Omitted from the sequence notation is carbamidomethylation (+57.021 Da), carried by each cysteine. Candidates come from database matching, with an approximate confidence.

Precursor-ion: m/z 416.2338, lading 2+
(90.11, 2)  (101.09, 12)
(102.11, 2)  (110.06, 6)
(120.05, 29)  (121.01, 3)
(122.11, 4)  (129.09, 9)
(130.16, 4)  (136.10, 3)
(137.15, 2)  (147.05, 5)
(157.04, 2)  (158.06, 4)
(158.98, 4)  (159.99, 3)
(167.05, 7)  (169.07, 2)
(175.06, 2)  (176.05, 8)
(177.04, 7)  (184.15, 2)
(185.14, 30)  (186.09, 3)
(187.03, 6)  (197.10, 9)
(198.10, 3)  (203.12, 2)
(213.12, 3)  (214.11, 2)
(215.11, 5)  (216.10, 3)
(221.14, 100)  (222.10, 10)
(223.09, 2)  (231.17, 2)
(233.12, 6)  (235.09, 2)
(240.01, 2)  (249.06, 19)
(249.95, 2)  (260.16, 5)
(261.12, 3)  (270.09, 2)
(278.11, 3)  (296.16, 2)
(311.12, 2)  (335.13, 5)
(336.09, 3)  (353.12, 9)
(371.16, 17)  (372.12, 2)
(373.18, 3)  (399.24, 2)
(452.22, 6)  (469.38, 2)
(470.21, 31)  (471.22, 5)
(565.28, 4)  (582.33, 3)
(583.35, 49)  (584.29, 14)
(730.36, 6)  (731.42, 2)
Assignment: TFLVGER[+10.0083]
Confidence in the match: confident
Mass error: +0.6 ppm
Intensity explained: 65%
Organism: Homo sapiens
Neutral mass: 830.453 Da
Peaks accounted for:
221.14  a2
583.35  y5
470.21  y4
185.14  y1
120.05  immonium F
249.06  b2
371.16  y3
584.29  y5 isotope
353.12  y3-H2O
167.05  y1-H2O
452.22  y4-H2O
730.36  y6
471.22  y4 isotope
565.28  y5-H2O
296.16  y2-H2O
731.42  y6 isotope
372.12  y3 isotope

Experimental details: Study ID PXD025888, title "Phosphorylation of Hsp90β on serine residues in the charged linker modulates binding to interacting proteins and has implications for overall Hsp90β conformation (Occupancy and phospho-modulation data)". The sample under study is from Homo sapiens. MS/MS acquired on Orbitrap Fusion. The fragment scans are low resolution (about ±0.5 m/z).